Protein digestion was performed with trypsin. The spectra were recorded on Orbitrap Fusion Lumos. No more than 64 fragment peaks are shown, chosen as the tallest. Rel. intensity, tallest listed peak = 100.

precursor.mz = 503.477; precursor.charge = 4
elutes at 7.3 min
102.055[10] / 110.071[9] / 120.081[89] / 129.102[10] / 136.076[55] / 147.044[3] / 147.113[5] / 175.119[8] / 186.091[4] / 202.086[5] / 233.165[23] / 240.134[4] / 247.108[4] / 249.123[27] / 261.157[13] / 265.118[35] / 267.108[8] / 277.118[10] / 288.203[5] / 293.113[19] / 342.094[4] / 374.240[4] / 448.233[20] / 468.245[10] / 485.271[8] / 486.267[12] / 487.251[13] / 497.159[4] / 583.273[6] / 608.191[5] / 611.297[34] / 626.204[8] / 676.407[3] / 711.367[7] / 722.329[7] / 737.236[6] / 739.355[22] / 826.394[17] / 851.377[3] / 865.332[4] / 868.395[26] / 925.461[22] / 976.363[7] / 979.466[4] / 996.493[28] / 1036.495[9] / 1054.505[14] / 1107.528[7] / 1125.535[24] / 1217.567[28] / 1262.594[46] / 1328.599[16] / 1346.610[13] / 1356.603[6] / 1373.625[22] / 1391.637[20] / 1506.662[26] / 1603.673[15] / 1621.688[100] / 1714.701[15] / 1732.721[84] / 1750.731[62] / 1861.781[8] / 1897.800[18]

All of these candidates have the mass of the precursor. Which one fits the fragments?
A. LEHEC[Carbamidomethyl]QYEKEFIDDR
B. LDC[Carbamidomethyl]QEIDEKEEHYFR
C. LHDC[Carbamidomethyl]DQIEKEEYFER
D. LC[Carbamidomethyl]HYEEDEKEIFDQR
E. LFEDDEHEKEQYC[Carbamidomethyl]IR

It's E: LFEDDEHEKEQYC[Carbamidomethyl]IR. Matched b and y ions stand at 2 for A, 2 for B, 2 for C, 3 for D and 15 for E.

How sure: very strong, 99%
Peaks accounted for: 102.055 -> imm E, 110.071 -> imm H, 120.081 -> imm F, 136.076 -> imm Y, 175.119 -> y1, 233.165 -> a2, 249.123 -> int(FE-CO), 261.157 -> b2, 267.108 -> int(EH), 277.118 -> int(FE), 288.203 -> y2, 448.233 -> y3, 497.159 -> int(DDEH), 611.297 -> y4, 722.329 -> y5-NH3, 739.355 -> y5, 851.377 -> y6-NH3, 868.395 -> y6, 979.466 -> y7-NH3, 996.493 -> y7, 1107.528 -> y8-H2O, 1125.535 -> y8, 1262.594 -> y9, 1373.625 -> y10-H2O, 1391.637 -> y10, 1506.662 -> y11, 1603.673 -> y12-H2O, 1621.688 -> y12, 1732.721 -> y13-H2O, 1750.731 -> y13, 1897.800 -> y14